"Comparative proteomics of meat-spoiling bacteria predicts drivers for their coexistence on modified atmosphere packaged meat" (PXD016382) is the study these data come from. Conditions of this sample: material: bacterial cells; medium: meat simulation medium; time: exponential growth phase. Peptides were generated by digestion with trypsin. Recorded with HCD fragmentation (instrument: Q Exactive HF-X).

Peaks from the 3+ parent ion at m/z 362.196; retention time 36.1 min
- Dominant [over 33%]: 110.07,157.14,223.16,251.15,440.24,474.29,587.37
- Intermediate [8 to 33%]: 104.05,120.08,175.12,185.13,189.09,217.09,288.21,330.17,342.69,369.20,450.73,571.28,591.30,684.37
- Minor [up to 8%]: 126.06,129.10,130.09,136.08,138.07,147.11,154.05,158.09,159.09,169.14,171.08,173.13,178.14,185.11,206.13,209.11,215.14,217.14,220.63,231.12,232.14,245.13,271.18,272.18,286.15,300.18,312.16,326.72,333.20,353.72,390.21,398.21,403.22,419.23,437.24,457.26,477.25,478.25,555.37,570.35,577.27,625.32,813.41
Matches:
1) ALSELMAHGR [99%]
Formula: C45H77N15O14S; Intensity explained: 52%; Backbone bonds with an ion: 8 of 9; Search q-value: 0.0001; Measured neutral mass: 1083.566 Da
Peaks accounted for: {"M immonium": 104.05, "H immonium": 110.07, "a2+": 157.14, "y1-NH3+": 158.09, "y1+": 175.12, "y3++": 185.11, "b2+": 185.13, "int. SE-CO": 189.09, "int. AH": 209.11, "int. SE": 217.09, "int. LM-CO": 217.14, "y4++": 220.63, "y2+": 232.14, "int. LM": 245.13, "y5++": 286.15, "int. LSE-H2O": 312.16, "int. LSE": 330.17, "y6++": 342.69, "y3+": 369.20, "y7-H2O++": 398.21, "y4+": 440.24, "y8++": 450.73, "y5+": 571.28, "y6+": 684.37, "y7+": 813.41}